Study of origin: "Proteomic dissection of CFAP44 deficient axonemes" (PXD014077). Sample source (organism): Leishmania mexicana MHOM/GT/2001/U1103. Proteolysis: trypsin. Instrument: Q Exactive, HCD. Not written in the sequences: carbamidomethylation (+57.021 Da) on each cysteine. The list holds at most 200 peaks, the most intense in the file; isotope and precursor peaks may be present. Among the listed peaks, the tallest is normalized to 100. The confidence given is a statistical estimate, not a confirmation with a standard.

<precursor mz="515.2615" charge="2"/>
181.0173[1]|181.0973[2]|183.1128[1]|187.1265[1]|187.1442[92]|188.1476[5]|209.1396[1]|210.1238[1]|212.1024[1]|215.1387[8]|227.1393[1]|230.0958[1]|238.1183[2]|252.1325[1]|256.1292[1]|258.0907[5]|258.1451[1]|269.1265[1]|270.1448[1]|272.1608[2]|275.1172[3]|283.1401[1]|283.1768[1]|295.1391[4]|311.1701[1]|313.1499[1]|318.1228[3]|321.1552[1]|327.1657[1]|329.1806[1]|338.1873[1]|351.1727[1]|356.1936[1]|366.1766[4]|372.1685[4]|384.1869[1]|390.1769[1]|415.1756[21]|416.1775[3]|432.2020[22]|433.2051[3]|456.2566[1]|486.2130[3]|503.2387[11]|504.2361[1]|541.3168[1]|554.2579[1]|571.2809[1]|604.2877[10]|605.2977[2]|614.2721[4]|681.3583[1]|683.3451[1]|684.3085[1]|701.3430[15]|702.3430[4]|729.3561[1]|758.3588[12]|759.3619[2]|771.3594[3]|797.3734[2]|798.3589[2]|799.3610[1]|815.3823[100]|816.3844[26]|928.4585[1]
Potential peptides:
* TIGGPTAPCR | 99%
PTMs: only the fixed ones; Monoisotopic mass: 1028.5073 Da; Mass error: +1.1 ppm; Explained intensity: 90%; Bond coverage: 7 of 9; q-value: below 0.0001; Protein: CCDC81 HU domain-containing protein (LMXM_36_5110, E9ATU5); Protein positions: 211-220; Measured neutral mass: 1028.508 Da; Residues whose order the peaks leave open: P8-R10
Peak labels:
ion	m/z
a2	187.1442
a2 isotope	188.1476
GGP internal	212.1024
b2	215.1387
PC-CO internal	230.0958
GPT-H2O internal	238.1183
PTA-H2O internal	252.1325
GPT internal	256.1292
PC internal	258.0907
PTA internal	270.1448
b3	272.1608
b4-H2O	311.1701
GGPT internal	313.1499
y2-NH3	318.1228
GPTA internal	327.1657
b4	329.1806
y6^2	351.1727
y3-NH3	415.1756
y3-NH3 isotope	416.1775
y3	432.2020
y3 isotope	433.2051
y4-NH3	486.2130
y4	503.2387
y5	604.2877
y6-NH3	684.3085
y6	701.3430
y6 isotope	702.3430
y7	758.3588
y7 isotope	759.3619
y8-H2O	797.3734
y8-NH3	798.3589
y8-NH3 isotope	799.3610
y8	815.3823
y8 isotope	816.3844
y9	928.4585